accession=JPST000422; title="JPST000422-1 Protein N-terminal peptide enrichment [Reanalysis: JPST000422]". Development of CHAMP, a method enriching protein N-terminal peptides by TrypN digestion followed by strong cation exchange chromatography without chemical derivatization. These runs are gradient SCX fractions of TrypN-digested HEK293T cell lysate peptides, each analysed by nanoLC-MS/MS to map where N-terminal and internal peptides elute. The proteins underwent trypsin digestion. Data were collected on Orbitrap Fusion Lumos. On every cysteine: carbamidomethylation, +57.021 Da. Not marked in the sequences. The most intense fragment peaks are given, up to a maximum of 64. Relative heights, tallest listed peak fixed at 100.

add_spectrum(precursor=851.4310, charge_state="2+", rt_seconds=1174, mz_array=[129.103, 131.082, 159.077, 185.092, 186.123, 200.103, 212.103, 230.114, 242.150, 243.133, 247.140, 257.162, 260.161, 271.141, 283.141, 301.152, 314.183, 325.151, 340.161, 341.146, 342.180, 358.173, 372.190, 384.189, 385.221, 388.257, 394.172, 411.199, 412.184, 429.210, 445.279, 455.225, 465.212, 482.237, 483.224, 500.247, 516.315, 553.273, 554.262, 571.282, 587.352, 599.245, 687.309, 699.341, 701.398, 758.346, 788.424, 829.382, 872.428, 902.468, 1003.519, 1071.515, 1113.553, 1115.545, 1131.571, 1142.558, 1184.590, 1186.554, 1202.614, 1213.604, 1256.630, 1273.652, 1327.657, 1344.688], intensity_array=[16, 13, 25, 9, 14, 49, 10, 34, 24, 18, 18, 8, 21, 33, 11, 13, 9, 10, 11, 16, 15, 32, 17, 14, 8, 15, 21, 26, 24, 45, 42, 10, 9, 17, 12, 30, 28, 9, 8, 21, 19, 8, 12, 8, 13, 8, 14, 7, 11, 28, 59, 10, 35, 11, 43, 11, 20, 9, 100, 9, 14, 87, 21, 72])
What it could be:
#1 SAAQAAAQTNSNAAGKQL [99%]
PTMs: none
Molecular formula: C68H116N24O27
Theoretical neutral mass: 1700.8442 Da
Share of listed intensity explained: 82%
Bond coverage: 15 of 17
Specificity: one end was not made by the enzyme
Interpreted peaks:
a(2)	131.08
b(2)	159.08
internal-GK	186.12
internal-AQ	200.10
b(3)-H2O	212.10
b(3)	230.11
y(2)-H2O	242.15
y(2)-NH3	243.13
internal-KQ	257.16
y(2)	260.16
internal-AAQ	271.14
internal-AQT-H2O	283.14
internal-AQT	301.15
internal-GKQ	314.18
b(4)-H2O	340.16
b(4)-NH3	341.15
internal-AAQA	342.18
b(4)	358.17
internal-AAQT	372.19
internal-AGKQ	385.22
y(3)	388.26
b(5)-H2O	411.20
b(5)-NH3	412.18
b(5)	429.21
y(4)	445.28
b(6)-H2O	482.24
b(6)-NH3	483.22
b(6)	500.25
y(5)	516.32
b(7)-H2O	553.27
b(7)-NH3	554.26
b(7)	571.28
y(6)	587.35
b(8)	699.34
y(7)	701.40
y(8)	788.42
y(9)	902.47
y(10)	1003.52
y(11)	1131.57
b(13)	1186.55
y(12)	1202.61
y(13)-NH3	1256.63
y(13)	1273.65
y(14)-NH3	1327.66
y(14)	1344.69